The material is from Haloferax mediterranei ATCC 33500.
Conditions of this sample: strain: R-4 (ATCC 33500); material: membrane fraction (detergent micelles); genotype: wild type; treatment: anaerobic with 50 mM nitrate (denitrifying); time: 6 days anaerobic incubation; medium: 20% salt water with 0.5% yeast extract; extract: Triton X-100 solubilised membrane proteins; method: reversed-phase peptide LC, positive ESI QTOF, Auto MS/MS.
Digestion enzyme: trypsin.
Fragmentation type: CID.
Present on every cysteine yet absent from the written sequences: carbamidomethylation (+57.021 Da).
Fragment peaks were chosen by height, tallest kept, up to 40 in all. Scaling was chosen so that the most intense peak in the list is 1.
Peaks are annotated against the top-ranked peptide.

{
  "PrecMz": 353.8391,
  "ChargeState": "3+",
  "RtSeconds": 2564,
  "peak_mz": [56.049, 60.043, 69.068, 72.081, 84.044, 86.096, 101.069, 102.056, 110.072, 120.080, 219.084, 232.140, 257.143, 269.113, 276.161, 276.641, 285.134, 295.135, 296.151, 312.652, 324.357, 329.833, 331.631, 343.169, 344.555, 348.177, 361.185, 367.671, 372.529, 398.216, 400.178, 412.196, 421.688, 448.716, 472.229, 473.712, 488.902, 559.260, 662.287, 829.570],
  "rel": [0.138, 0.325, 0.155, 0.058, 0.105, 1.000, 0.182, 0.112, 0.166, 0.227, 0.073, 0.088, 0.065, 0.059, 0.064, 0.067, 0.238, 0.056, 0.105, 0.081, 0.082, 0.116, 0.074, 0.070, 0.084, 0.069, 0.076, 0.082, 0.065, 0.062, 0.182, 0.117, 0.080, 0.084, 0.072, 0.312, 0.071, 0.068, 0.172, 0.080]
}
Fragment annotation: imm. L/I 86.096; y7++ 473.712; internal-FH 285.134; imm. F 120.080; y6++ 400.178; y5 662.287; imm. H 110.072; imm. E 102.056; imm. E-H2O 84.044; y2 232.140; y3 361.185; y3-H2O 343.169; b3 398.216
Leading candidate: IFHWDEGR
Confidence: 99%
Modified residues: none
Monoisotopic mass: 1058.4934 Da
Error: +2.0 ppm
Intensity explained: 52%
Cleavages seen: 5 of 7
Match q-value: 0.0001
Stretches of unproven order: W4-D5, G7-R8